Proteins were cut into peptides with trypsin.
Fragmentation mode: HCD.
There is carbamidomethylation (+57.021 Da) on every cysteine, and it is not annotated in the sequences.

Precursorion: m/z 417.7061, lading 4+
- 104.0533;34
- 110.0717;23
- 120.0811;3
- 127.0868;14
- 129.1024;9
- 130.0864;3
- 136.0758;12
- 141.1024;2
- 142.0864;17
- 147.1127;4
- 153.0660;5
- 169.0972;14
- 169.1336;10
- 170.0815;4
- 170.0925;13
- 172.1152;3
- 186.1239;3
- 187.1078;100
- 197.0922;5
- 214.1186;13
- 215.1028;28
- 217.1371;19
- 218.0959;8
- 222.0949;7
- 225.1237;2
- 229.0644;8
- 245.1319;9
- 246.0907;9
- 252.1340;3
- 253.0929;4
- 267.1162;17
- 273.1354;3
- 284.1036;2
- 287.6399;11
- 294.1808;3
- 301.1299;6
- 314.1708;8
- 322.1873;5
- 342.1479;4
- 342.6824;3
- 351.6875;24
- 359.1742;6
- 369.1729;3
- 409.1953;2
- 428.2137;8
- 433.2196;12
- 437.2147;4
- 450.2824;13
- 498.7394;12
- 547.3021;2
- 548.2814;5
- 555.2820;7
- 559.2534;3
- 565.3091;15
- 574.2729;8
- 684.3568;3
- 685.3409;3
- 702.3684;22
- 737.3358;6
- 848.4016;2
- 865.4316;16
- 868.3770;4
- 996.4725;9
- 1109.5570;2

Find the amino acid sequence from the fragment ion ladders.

Since the precursor at m/z 417.7061 has charge 4+, its neutral mass is 1666.795 Da.

With water plus a proton (19.018) as the starting point, the y ladder from the C-terminus reads:
y1 147.1127: +128.0949 = K
y2 294.1808: +147.0681 = F
y3 450.2824: +156.1016 = R
y4 565.3091: +115.0267 = D
y5 702.3684: +137.0593 = H
y6 865.4316: +163.0632 = Y
y7 996.4725: +131.0409 = M
y8 1109.5570: +113.0845 = L/I
Difference between MH+ and the last y ion: 558.25 = an open gap

b series read N-terminus first; origin at a proton (1.007):
b2 215.1028: +214.0955 = maybe D + V; order not shown
b3 314.1708: +99.0680 = V
b4 428.2137: +114.0429 = N
b5 559.2534: +131.0397 = M

Sequence with mass gaps: [gap 214.0955]VNMLMYHDRFK. Leu and Ile weigh the same, so both are written L.

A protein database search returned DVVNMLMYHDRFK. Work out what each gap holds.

214.0955: DV, 214.095 by calculation
Whole peptide: calculated 1666.796 Da, measured 1666.795.

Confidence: 0.99
Annotated peaks: a2 = 187.1078, immonium M = 104.0533, b2 = 215.1028, y5++ = 351.6875, immonium H = 110.0717, y5 = 702.3684, int. ML-CO = 217.1371, y6 = 865.4316, y4 = 565.3091, int. VN = 214.1186, y3 = 450.2824, y6++ = 433.2196, immonium Y = 136.0758, y7++ = 498.7394, y7 = 996.4725, y1-H2O = 129.1024, int. NM = 246.0907, int. ML = 245.1319, b3 = 314.1708, b4 = 428.2137, int. NM-CO = 218.0959, y8++ = 555.2820, int. YH = 301.1299, int. NML = 359.1742, y4-NH3 = 548.2814, b2-H2O = 197.0922, int. HD = 253.0929, y1 = 147.1127, int. VN-CO = 186.1239, b5 = 559.2534, immonium F = 120.0811, y1-NH3 = 130.0864, y5-H2O++ = 342.6824, y5-NH3 = 685.3409, int. YH-CO = 273.1354, y5-H2O = 684.3568, y2 = 294.1808, y4-H2O = 547.3021, y6-NH3 = 848.4016, y8 = 1109.5570, int. HDR = 409.1953